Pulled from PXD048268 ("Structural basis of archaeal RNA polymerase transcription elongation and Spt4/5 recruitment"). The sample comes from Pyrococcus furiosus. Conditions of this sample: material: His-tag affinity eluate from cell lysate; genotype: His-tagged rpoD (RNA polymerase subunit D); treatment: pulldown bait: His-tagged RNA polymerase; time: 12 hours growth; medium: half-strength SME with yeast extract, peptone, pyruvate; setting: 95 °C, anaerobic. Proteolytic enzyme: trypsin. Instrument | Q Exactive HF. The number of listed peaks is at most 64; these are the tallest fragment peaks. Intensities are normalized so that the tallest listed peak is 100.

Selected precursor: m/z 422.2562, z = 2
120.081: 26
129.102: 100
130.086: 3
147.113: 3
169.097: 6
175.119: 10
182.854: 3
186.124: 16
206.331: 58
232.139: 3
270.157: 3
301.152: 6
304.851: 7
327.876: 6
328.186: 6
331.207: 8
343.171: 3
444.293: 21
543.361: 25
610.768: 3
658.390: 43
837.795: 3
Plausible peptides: {"GKDLIAAR": "90%"}
Formula: C36H66N12O11
Calculated mass: 842.4974 Da
Cleavages seen: 3 of 7
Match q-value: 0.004
Observed mass: 842.498 Da
Order not fixed by the main ion series: G1-K2, L4-A7
Explained peaks: b2-NH3 169.097, y1 175.119, b2 186.124, b3 301.152, y5 543.361, y6 658.390